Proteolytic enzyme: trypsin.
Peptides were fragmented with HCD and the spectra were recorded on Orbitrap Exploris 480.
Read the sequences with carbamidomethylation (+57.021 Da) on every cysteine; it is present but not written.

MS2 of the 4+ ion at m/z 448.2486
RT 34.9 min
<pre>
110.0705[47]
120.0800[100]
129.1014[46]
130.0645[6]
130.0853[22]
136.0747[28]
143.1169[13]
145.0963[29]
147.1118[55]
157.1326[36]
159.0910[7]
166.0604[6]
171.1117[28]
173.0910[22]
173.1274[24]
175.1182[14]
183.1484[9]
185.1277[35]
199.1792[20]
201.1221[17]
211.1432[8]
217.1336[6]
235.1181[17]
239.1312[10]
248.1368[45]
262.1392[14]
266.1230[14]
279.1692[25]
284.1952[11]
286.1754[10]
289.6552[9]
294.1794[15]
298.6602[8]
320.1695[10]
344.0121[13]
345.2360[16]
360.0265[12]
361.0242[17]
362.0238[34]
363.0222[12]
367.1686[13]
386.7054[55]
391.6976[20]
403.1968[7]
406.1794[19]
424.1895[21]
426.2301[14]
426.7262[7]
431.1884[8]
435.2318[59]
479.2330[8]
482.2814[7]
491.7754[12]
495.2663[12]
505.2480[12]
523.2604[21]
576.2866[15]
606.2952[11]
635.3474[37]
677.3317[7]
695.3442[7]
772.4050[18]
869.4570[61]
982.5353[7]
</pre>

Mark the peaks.
147.1118 -> y1, 294.1794 -> y2, 635.3474 -> y6, 772.4050 -> y7, 386.7054 -> y7++, 869.4570 -> y8, 435.2318 -> y8++, 982.5353 -> y9, 491.7754 -> y9++, 266.1230 -> b3, 367.1686 -> b4, 424.1895 -> b5, 523.2604 -> b6, 695.3442 -> b8, 129.1014 -> y1-H2O, 130.0853 -> y1-NH3, 406.1794 -> b5-H2O, 505.2480 -> b6-H2O, 606.2952 -> b7-H2O, 677.3317 -> b8-H2O, 495.2663 -> a6, 145.0963 -> internal TA-CO, 157.1326 -> internal AI-CO, 173.0910 -> internal TA, 173.1274 -> internal VT-CO, 183.1484 -> internal LP-CO, 185.1277 -> internal AI, 201.1221 -> internal VT, 211.1432 -> internal LP, 235.1181 -> internal PH, 286.1754 -> internal TAI, 576.2866 -> internal PHGGNL, 110.0705 -> imm H, 120.0800 -> imm F

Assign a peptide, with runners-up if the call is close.
GAHTGVTAILPHGGNLFK
Assignment confidence: 99%
Also possible: none found

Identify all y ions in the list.
y1, y2, y6, y7, y8 and y9.